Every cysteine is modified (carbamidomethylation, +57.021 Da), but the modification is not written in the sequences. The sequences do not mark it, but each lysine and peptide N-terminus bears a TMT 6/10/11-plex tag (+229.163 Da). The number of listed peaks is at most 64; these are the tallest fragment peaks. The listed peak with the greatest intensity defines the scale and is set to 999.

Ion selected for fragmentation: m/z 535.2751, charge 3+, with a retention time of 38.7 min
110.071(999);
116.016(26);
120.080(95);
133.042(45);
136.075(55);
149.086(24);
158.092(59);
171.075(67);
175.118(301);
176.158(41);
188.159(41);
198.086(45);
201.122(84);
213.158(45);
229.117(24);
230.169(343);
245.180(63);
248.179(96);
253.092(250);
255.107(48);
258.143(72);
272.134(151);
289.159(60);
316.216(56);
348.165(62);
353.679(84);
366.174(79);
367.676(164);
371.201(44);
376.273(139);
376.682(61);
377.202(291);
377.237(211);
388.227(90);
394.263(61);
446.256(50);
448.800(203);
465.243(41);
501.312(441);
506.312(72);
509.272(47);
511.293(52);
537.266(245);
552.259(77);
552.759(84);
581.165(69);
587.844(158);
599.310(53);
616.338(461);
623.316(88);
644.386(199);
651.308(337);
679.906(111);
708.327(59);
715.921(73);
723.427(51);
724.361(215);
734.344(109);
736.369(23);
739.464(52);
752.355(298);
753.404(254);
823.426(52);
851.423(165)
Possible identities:
1. FCNTVHDIVNR (99%)
Modifications: only the fixed ones; Elemental formula: C66[13C]4H111N20[15N]O20S; Mass error: -6.5 ppm; Bonds covered: 10 of 10; Protein's organism: Mus musculus; Observed mass: 1602.803 Da; Stretches of unproven order: none
What each peak is: 110.071 Imm-H; 120.080 Imm-F; 133.042 Imm-C(cam); 158.092 y1-NH3+; 175.118 y1+; 201.122 internal-TV; 213.158 internal-IV; 229.117 internal-DI; 230.169 whole tag; 253.092 internal-HD; 272.134 y2-NH3+; 289.159 y2+; 366.174 internal-HDI; 371.201 y3-NH3+; 377.202 y6++; 377.237 b1+; 388.227 y3+; 465.243 internal-VHDI; 501.312 y4+; 509.272 a2+; 537.266 b2+; 552.259 b7++; 552.759 b7++ 13C; 599.310 y5-NH3+; 616.338 y5+; 623.316 a3+; 651.308 b3+; 724.361 a4+; 734.344 b4-H2O+; 736.369 y6-NH3+; 752.355 b4+; 823.426 a5+; 851.423 b5+

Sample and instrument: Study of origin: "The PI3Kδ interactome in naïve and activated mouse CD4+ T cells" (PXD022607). Organism(s): Mus musculus. Experimental condition: material: CD4+ T cell blasts; extract: streptavidin affinity purification; mixed: p110δ-AviTag vs control pull-down, unstimulated vs TCR-stimulated. The digestion used trypsin. Recorded with HCD fragmentation (instrument: Q Exactive Plus).